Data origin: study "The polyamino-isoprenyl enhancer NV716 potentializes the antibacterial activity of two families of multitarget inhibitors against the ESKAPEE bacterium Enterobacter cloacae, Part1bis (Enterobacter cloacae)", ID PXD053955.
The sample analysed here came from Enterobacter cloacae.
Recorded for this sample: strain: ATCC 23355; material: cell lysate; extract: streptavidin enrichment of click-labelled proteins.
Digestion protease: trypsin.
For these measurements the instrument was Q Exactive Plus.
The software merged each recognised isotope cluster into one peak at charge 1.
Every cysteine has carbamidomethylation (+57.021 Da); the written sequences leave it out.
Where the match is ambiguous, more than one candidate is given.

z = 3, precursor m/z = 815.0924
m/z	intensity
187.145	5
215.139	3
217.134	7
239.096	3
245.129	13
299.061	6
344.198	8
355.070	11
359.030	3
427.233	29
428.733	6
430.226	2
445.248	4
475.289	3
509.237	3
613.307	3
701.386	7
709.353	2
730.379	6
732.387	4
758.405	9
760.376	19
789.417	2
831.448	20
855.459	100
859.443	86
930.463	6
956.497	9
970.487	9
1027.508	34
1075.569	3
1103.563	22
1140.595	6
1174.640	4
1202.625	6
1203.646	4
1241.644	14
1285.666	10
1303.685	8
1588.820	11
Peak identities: 475.289 [y4], 701.386 [y6 +PE], 758.405 [y7 +G], 855.459 [y8 +P], 970.487 [y9 +D], 1027.508 [y10 +G], 1140.595 [y11 +L], 1241.644 [y12 +T], 613.307 [b6], 760.376 [b7 +F], 859.443 [b8 +V], 430.226 [b8++], 956.497 [b9 +P], 1103.563 [b10 +F], 1202.625 [b11 +V], 1303.685 [b12 +T], 1588.820 [b15 +LGD], 1285.666 [b12-H2O], 831.448 [a8], 1075.569 [a10], 1174.640 [a11], 187.145 [TL-CO internal], 215.139 [TL internal], 217.134 [PF-CO internal], 245.129 [PF internal], 344.198 [FVP internal], 445.248 [PFVT internal], 509.237 [PGPEQ internal]
Possible peptides:
#1 ARQEGAFVPFVTLGDPGPEQSLK, 0.99
Chemical formula: C110H171N29O34; Calculated mass: 2442.2543 Da; Protein match: Tryptophan synthase alpha chain (trpA, A0ABD0BYM1); Residues: 13-35; Observed mass: 2442.255 Da; Residues the ladder does not order: A1-A6, P18-E19, Q20-K23